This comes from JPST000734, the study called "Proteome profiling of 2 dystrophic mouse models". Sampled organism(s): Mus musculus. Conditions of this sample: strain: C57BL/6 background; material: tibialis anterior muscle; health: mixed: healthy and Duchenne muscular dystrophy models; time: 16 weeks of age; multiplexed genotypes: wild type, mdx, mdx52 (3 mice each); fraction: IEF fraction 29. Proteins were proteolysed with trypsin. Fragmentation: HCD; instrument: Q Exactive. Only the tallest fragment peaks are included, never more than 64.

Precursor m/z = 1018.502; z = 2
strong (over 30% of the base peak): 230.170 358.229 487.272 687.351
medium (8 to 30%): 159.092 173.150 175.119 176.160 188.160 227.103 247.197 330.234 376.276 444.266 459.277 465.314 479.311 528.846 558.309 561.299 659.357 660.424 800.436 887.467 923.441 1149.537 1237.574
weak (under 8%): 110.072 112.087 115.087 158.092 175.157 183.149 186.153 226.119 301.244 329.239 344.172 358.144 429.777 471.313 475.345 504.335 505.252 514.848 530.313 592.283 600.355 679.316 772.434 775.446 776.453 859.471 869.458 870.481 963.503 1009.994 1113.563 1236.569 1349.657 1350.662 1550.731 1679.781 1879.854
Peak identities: 175.119 y1 +R, 505.252 y4 +GSW, 592.283 y5 +S, 679.316 y6 +S, 923.441 y8 +MI, 1149.537 y10 +PE, 1236.569 y11 +S, 1349.657 y12 +L, 358.229 b1 +(+229.16)-Q, 487.272 b2 +E, 558.309 b3 +A, 687.351 b4 +E, 800.436 b5 +L, 887.467 b6 +S, 1113.563 b8 +PE, 158.092 y1-NH3, 344.172 y2-NH3, 869.458 b6-H2O, 330.234 a1, 459.277 a2, 530.313 a3, 659.357 a4, 859.471 a6, 1009.994 p-NH3^2, 227.103 int. PE, 358.144 int. PEM, 112.087 Imm-R-NH3, 159.092 Imm-W, 230.170 whole tag, 1237.574 y11 M+1, 1350.662 y12 M+1
Best hit: (+229.16)-QEAELSPEMISSGSWR
How sure: 99%
Modifications: a TMT 6/10/11-plex tag on the N-terminus | Chemical formula: C84[13C]4H139N22[15N]O30S | Matched intensity: 66% | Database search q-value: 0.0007 | Species: Mus musculus | Residues the ladder does not order: P7-E8, M9-I10, G13-W15